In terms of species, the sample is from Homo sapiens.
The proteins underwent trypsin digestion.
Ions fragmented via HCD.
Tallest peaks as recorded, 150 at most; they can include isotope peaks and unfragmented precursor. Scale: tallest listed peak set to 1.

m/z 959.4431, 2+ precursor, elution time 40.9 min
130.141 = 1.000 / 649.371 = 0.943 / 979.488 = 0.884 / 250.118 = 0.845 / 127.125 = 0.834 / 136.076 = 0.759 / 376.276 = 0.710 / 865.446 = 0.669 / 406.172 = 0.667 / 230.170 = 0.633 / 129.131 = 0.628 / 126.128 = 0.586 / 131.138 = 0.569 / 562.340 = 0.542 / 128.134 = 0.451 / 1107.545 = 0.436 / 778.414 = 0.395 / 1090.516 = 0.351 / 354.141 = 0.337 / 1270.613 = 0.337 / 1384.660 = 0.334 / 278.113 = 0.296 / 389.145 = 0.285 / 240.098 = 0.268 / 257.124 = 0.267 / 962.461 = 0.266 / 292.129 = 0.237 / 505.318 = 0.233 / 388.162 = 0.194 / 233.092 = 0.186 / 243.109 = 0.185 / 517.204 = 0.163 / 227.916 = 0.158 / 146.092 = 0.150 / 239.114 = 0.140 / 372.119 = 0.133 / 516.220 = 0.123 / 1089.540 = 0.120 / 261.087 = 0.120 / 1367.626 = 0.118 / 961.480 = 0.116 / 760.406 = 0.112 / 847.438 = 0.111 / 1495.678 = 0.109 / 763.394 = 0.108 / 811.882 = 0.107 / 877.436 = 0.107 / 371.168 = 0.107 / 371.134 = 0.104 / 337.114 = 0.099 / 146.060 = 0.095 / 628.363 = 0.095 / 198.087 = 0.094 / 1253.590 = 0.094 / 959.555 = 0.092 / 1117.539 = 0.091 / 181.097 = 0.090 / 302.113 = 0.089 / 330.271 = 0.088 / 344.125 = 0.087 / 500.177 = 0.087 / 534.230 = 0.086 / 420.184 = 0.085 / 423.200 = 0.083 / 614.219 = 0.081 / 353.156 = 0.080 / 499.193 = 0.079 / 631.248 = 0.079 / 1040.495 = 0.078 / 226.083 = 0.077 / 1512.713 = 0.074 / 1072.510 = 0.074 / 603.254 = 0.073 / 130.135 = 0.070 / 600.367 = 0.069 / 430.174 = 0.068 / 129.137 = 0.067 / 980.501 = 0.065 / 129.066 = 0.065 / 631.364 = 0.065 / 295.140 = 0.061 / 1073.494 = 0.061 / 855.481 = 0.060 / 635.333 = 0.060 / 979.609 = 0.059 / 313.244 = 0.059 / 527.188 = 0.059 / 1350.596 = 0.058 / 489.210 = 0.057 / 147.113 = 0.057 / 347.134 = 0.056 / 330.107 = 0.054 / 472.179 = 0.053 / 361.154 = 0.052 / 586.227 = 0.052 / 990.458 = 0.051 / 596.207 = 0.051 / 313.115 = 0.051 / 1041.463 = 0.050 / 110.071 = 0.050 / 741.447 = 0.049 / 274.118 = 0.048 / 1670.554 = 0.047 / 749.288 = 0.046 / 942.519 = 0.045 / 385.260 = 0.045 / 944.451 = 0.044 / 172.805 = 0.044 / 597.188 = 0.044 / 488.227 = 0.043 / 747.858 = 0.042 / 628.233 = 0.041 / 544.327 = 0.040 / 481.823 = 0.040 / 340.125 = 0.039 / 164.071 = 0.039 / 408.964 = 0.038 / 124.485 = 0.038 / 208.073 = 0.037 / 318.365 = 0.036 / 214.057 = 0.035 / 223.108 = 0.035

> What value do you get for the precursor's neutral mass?
Taking the proton mass 1.00728 off the m/z and then multiplying by 2 gives 1916.872 Da.

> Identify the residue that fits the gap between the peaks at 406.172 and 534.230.
Subtraction gives 128.058, which matches the residue mass of glutamine (Q) (128.059).

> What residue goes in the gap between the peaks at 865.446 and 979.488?
The step is 114.042; asparagine (N) has residue mass 114.043 and matches it.

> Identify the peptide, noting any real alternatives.
  NYQQNYQNSESGEK(+229.16): very strong, 99%

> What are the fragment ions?
m/z 126.128: tag reporter
m/z 127.125: tag reporter
m/z 128.134: tag reporter
m/z 129.131: tag reporter
m/z 129.137: tag reporter
m/z 130.135: tag reporter
m/z 130.141: tag reporter
m/z 131.138: tag reporter
m/z 136.076: immonium Y
m/z 230.170: intact tag
m/z 243.109: internal QN
m/z 250.118: a2
m/z 257.124: internal QQ
m/z 261.087: b2-NH3
m/z 278.113: b2
m/z 292.129: internal YQ
m/z 371.168: internal QQN
m/z 376.276: y1
m/z 388.162: b3-H2O
m/z 389.145: b3-NH3
m/z 406.172: b3
m/z 420.184: internal YQQ
m/z 505.318: y2
m/z 516.220: b4-H2O
m/z 517.204: b4-NH3
m/z 534.230: b4
m/z 544.327: y3-H2O
m/z 562.340: y3
m/z 631.248: b5-NH3
m/z 631.364: y4-H2O
m/z 649.371: y4
m/z 747.858: y11-H2O++
m/z 760.406: y5-H2O
m/z 778.414: y5
m/z 811.882: y12-H2O++
m/z 847.438: y6-H2O
m/z 865.446: y6
m/z 961.480: y7-H2O
m/z 962.461: y7-NH3
m/z 979.488: y7
m/z 1089.540: y8-H2O
m/z 1090.516: y8-NH3
m/z 1107.545: y8
m/z 1253.590: y9-NH3
m/z 1270.613: y9
m/z 1367.626: y10-NH3
m/z 1384.660: y10
m/z 1495.678: y11-NH3
m/z 1512.713: y11

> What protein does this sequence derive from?
Y-box-binding protein 1 (YBX1, P67809), residues 157 to 170.

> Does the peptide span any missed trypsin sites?
No missed sites.